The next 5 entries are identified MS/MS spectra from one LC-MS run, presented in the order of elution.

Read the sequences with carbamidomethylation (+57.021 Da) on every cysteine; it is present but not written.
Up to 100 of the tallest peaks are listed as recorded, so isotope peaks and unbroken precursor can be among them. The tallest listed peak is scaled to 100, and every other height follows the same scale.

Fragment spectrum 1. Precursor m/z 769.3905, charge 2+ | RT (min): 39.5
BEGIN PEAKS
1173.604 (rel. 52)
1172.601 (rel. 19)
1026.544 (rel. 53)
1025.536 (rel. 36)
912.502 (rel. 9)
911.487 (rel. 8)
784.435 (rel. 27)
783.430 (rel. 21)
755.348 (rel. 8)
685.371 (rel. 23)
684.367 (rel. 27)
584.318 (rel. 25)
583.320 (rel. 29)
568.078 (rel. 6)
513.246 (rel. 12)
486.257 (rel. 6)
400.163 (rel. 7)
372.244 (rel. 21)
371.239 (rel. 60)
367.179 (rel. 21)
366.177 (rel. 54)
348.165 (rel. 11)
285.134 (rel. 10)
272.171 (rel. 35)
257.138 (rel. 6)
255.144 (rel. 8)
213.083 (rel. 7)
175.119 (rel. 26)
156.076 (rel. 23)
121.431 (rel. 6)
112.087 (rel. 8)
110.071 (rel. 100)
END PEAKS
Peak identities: imm. H (110.071), imm. R-NH3 (112.087), y1 (175.119), y2-NH3 (255.144), internal HF-CO (257.138), y2 (272.171), internal HF (285.134), b3-H2O (348.165), b3 (366.177), b3 13C (367.179), y3 (371.239), y3 13C (372.244), internal DHF (400.163), b4 (513.246), y5 (583.320), y6 (684.367), y6 13C (685.371), b6 (755.348), y7 (783.430), y8 (911.487), y9 (1025.536), y10 (1172.601)
Top candidate: LDHFNQVTPDVPR
Posterior probability: 0.99
Theoretical neutral mass: 1536.7685 Da
Matched intensity: 72%
Bond coverage: 9 of 12
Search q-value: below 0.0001
Protein match: 3,4-dihydroxyphenylacetate 2,3-dioxygenase (hpaD, A0ACD4B909)

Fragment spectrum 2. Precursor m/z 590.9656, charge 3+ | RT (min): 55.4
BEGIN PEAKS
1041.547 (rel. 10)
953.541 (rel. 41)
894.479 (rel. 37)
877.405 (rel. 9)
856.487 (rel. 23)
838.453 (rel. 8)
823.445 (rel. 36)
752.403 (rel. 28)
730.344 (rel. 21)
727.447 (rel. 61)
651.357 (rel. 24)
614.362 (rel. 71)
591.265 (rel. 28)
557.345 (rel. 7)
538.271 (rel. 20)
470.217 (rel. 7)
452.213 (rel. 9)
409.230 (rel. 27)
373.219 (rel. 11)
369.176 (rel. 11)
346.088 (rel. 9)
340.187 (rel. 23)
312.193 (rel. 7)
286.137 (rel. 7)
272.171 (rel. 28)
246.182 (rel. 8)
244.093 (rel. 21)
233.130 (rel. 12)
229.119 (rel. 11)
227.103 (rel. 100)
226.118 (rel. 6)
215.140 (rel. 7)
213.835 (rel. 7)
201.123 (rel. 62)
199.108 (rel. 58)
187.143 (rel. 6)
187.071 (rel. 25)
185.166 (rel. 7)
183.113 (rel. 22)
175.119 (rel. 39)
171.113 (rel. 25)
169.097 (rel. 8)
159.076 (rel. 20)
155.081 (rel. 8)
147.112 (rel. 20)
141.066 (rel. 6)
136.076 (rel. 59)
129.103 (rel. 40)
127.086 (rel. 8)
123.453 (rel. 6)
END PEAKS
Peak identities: imm. Y (136.076), a2 (171.113), y1 (175.119), b2 (199.108), y2 (272.171), internal PAAE (369.176), y3 (409.230), b5-H2O (452.213), y4 (538.271), y5 (651.357), b7 (730.344), y6 (752.403), y7 (823.445), b8 (877.405), y8 (894.479), y9 (1041.547)
Top candidate: TPAAEPYFAATLEHPR
Posterior probability: 0.99
Theoretical neutral mass: 1769.8737 Da
Matched intensity: 38%
Bond coverage: 10 of 15
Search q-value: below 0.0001

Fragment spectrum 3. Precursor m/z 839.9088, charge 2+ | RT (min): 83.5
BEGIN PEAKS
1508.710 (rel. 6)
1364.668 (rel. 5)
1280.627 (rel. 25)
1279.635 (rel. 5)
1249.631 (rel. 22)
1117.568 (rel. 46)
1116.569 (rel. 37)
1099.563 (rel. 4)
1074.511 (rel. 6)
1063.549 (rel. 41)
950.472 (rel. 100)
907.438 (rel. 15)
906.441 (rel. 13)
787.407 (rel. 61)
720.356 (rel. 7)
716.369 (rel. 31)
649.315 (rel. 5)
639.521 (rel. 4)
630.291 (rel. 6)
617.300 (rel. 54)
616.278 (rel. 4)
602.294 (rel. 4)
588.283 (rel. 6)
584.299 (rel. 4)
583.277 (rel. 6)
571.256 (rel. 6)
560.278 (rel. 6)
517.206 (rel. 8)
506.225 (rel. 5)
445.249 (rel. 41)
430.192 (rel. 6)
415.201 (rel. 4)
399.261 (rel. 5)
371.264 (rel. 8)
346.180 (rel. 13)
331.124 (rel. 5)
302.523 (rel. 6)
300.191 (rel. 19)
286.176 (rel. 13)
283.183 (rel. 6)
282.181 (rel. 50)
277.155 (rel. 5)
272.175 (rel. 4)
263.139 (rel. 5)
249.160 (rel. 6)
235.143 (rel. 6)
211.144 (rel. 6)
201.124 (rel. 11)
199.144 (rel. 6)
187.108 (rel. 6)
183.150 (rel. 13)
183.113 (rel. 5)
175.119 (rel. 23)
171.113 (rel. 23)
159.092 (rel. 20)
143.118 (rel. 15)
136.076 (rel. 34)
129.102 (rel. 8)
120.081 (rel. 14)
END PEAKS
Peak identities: imm. Y (136.076), a2 (143.118), imm. W (159.092), b2 (171.113), y1 (175.119), internal LY-CO (249.160), internal LY (277.155), internal AGSD (331.124), y3 (346.180), b5 (430.192), y4 (445.249), y5 (560.278), b6 (616.278), y6 (617.300), y7 (716.369), y8 (787.407), y9 (950.472), y10 (1063.549), y11 (1249.631), y12 (1364.668), y14 (1508.710)
Top candidate: VAGSDWLYAVGDVNGR
Posterior probability: 0.90
Theoretical neutral mass: 1677.8111 Da
Matched intensity: 56%
Bond coverage: 12 of 15
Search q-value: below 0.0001
Apparently also in the isolation window: LSVVYPIWADSATQK, charge 2, m/z 839.45; its peaks: b2 (201.124), b3 (300.191), b4 (399.261), y6 (649.315), y7 (720.356), y10 (1116.569), y11 (1279.635)

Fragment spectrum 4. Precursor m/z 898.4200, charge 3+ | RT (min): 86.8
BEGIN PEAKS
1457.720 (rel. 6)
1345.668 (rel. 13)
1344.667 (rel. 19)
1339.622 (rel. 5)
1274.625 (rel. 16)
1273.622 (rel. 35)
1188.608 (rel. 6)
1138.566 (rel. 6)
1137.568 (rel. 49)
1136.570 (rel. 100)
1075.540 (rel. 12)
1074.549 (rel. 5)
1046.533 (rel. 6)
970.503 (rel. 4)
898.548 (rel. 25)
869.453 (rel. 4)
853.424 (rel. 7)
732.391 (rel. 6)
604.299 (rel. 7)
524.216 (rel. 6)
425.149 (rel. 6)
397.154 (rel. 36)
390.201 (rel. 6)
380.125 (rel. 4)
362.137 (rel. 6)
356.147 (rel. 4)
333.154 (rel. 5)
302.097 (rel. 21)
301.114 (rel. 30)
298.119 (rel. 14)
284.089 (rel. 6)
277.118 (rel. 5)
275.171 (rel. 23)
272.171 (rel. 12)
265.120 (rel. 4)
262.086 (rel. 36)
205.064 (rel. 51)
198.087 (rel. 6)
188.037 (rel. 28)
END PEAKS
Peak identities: b3-CH4SO (198.087), b2 (205.064), b3 (262.086), internal YT (265.120), internal FE (277.118), internal IFE (390.201), a4 (397.154), b4 (425.149), b5-CH4SO (524.216), y9 (853.424), y12 (1136.570), y12 13C (1137.568), y12 13C2 (1138.566), y13 (1273.622), y13 13C (1274.625), y14 (1344.667), y14 13C (1345.668)
Top candidate: GM[+15.9949]GYYTGTIFELAHPSVSYSLGGGGR
Posterior probability: 0.90
Theoretical neutral mass: 2692.2592 Da
Matched intensity: 62%
Bond coverage: 7 of 25
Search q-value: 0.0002

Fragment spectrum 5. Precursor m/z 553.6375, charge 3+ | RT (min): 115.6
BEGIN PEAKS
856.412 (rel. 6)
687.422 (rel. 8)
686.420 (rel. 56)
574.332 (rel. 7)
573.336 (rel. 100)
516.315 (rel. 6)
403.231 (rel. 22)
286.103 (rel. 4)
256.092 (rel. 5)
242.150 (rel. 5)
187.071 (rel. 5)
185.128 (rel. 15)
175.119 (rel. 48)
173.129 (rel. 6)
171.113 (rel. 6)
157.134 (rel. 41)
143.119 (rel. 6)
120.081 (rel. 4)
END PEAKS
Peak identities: internal LG-CO (143.119), a2 (157.134), internal LG (171.113), y1 (175.119), b2 (185.128), internal GE (187.071), b3 (242.150), y3 (403.231), y4 (516.315), y5 (573.336), y6 (686.420), y6 13C (687.422), b9-H2O (856.412)
Top candidate: ALGESLSDTVLGLIDR
Posterior probability: 0.90
Theoretical neutral mass: 1657.8887 Da
Matched intensity: 93%
Bond coverage: 7 of 15
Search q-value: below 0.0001

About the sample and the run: The origin of the sample is Microbacterium sp. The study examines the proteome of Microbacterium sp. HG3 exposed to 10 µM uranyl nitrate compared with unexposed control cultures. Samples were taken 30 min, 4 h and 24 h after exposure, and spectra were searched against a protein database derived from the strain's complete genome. Sample details: strain: HG3. Peptides were produced with trypsin as the protease. What were the spectra measured on? Q Exactive HF.